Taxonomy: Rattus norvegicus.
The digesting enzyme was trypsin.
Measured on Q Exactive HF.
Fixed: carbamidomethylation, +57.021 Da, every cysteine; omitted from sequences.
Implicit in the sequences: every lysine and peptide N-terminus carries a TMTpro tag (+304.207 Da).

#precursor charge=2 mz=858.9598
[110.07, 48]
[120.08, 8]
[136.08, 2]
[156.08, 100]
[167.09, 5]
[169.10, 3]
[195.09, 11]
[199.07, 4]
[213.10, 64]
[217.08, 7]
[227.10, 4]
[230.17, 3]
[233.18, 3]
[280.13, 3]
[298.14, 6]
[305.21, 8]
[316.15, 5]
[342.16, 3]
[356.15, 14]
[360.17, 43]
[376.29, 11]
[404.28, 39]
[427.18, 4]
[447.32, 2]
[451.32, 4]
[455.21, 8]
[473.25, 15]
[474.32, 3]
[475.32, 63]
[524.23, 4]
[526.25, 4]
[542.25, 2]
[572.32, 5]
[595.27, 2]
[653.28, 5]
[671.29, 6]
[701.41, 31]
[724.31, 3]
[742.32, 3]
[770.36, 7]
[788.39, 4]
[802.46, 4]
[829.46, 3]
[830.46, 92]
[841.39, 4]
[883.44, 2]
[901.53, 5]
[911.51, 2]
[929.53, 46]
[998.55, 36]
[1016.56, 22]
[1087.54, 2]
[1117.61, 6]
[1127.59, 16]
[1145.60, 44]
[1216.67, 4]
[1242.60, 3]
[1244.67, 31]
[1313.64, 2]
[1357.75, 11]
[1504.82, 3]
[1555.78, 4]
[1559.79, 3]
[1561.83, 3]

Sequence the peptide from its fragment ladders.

With a charge of 2+, the precursor at m/z 858.9598 amounts to 1715.905 Da as a neutral molecule.

y series read C-terminus first; origin at water plus a proton (19.018):
y1 156.08: +137.06 = H
y2 213.10: +57.02 = G
y3 360.17: +147.07 = F
y4 473.25: +113.08 = L/I
y5 572.32: +99.07 = V
y7 788.39: +216.07 = maybe D + T, or E + S; order not shown
y? 1242.60: +454.21 = a stretch that the mass alone does not identify
y? 1313.64: +71.04 = A
Step from the final y ion to the whole peptide (MH+): 403.27 = V with the terminal +304.21

b series, read from the N-terminus, starting from a proton (1.007):
b1 404.28: +403.27 = V with the terminal +304.21
b2 475.32: +71.04 = A
b4 701.41: +226.09 = maybe E + P; order not shown
b5 830.46: +129.05 = E
b6 929.53: +99.07 = V
b7 1016.56: +87.03 = S
b8 1145.60: +129.04 = E
b9 1244.67: +99.07 = V
b10 1357.75: +113.08 = L/I
b11 1504.82: +147.07 = F
b12 1561.83: +57.01 = G
From the end of the b ladder to the whole peptide (MH+, less water): 137.07 = H

Reading, N- to C-terminus: VA[gap 226.09]EVSEVLFGH (unresolved stretches are given as masses). L is written for L/I.

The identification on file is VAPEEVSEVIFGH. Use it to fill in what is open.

The gap of 226.09 is PE, calculated 226.095.
Its calculated mass is 1715.905 Da, and the precursor gives 1715.905.

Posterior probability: 0.99
Marked peaks: 110.07 (immonium H); 120.08 (immonium F); 156.08 (y1); 169.10 (int(AP)); 195.09 (y2-18); 199.07 (int(SE-18)); 213.10 (y2); 217.08 (int(SE)); 227.10 (int(PE)); 280.13 (int(APE-18)); 298.14 (int(APE)); 305.21 (cleaved tag); 316.15 (int(EVS)); 342.16 (y3-18); 356.15 (int(PEE)); 360.17 (y3); 376.29 (a1); 404.28 (b1); 427.18 (int(APEE)); 447.32 (a2); 455.21 (int(PEEV)); 473.25 (y4); 475.32 (b2); 542.25 (int(PEEVS)); 572.32 (y5); 671.29 (int(PEEVSE)); 701.41 (b4); 788.39 (y7); 802.46 (a5); 830.46 (b5); 901.53 (a6); 911.51 (b6-18); 929.53 (b6); 998.55 (b7-18); 1016.56 (b7); 1117.61 (a8); 1127.59 (b8-18); 1145.60 (b8); 1216.67 (a9); 1242.60 (y11); 1244.67 (b9); 1313.64 (y12); 1357.75 (b10); 1504.82 (b11); 1561.83 (b12)